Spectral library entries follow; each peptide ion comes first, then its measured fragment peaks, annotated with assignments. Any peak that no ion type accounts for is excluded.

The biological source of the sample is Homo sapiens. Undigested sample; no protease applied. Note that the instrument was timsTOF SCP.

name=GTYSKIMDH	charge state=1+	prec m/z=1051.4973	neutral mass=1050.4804
| m/z | RelativeIntensity | annotation |
| :-: | :-: | :-: |
| 271.10 | 4 | y2 |
| 322.14 | 7 | b3 |
| 361.19 | 5 | YSK-H2O internal |
| 379.20 | 10 | YSK internal |
| 402.15 | 22 | y3 |
| 409.17 | 9 | b4 |
| 488.26 | 13 | KIMD internal |
| 492.29 | 6 | YSKI internal |
| 515.23 | 35 | y4 |
| 519.26 | 8 | b5-H2O |
| 537.27 | 13 | b5 |
| 622.35 | 12 | a6 |
| 632.34 | 44 | b6-H2O |
| 643.32 | 18 | y5 |
| 650.35 | 100 | b6 |
| 730.36 | 13 | y6 |
| 763.39 | 7 | b7-H2O |
| 781.40 | 41 | b7 |
| 878.41 | 7 | b8-H2O |
| 893.42 | 6 | y7 |
| 896.42 | 33 | b8 |
| 1033.49 | 13 | prec-H2O |
$$$$
Estimated confidence: 0.99

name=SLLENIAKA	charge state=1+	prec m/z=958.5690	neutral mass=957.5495
| m/z | RelativeIntensity | annotation |
| :-: | :-: | :-: |
| 314.21 | 32 | b3 |
| 357.18 | 39 | LEN internal |
| 402.27 | 11 | y4 |
| 443.25 | 30 | b4 |
| 516.32 | 34 | y5 |
| 539.29 | 11 | b5-H2O |
| 540.26 | 22 | b5-NH3 |
| 557.30 | 80 | b5 |
| 642.39 | 40 | a6 |
| 645.36 | 35 | y6 |
| 652.37 | 13 | b6-H2O |
| 653.35 | 51 | b6-NH3 |
| 670.38 | 100 | b6 |
| 741.41 | 24 | b7 |
| 758.45 | 17 | y7 |
| 940.55 | 25 | prec-H2O |
$$$$
Estimated confidence: 0.99

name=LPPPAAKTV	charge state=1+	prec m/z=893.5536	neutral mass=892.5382
| m/z | RelativeIntensity | annotation |
| :-: | :-: | :-: |
| 547.33 | 14 | b6 |
| 562.33 | 21 | PPPAAK internal |
| 566.33 | 7 | PPAAKT internal |
| 586.35 | 7 | y6 |
| 665.40 | 14 | y7-H2O |
| 675.42 | 27 | b7 |
| 683.41 | 100 | y7 |
| 763.44 | 17 | y8-NH3 |
| 776.47 | 20 | b8 |
| 780.46 | 80 | y8 |
$$$$
Estimated confidence: 0.99

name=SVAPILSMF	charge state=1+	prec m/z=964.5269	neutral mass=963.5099
| m/z | RelativeIntensity | annotation |
| :-: | :-: | :-: |
| 282.18 | 6 | API internal |
| 324.23 | 25 | PIL internal |
| 355.20 | 25 | b4 |
| 395.27 | 12 | APIL internal |
| 411.26 | 27 | PILS internal |
| 440.29 | 12 | a5 |
| 468.28 | 35 | b5 |
| 479.23 | 7 | y4-H2O |
| 497.24 | 7 | y4 |
| 542.30 | 7 | PILSM internal |
| 553.37 | 9 | a6 |
| 563.35 | 22 | b6-H2O |
| 581.37 | 36 | b6 |
| 610.33 | 5 | y5 |
| 640.40 | 9 | a7 |
| 650.38 | 13 | b7-H2O |
| 668.40 | 34 | b7 |
| 689.37 | 9 | y6-H2O |
| 707.39 | 100 | y6 |
| 778.42 | 29 | y7 |
| 781.43 | 11 | b8-H2O |
$$$$
Estimated confidence: 0.99

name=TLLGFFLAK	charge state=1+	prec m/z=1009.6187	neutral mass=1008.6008
| m/z | RelativeIntensity | annotation |
| :-: | :-: | :-: |
| 218.15 | 27 | y2 |
| 318.18 | 34 | LGF internal |
| 331.24 | 63 | y3 |
| 352.17 | 14 | GFF internal |
| 385.24 | 34 | b4 |
| 478.31 | 90 | y4 |
| 504.32 | 100 | a5 |
| 514.30 | 49 | b5-H2O |
| 532.31 | 56 | b5 |
| 625.38 | 22 | y5 |
| 651.39 | 18 | a6 |
| 661.37 | 63 | b6-H2O |
| 679.39 | 21 | b6 |
| 682.40 | 47 | y6 |
| 795.48 | 48 | y7 |
$$$$
Estimated confidence: 0.99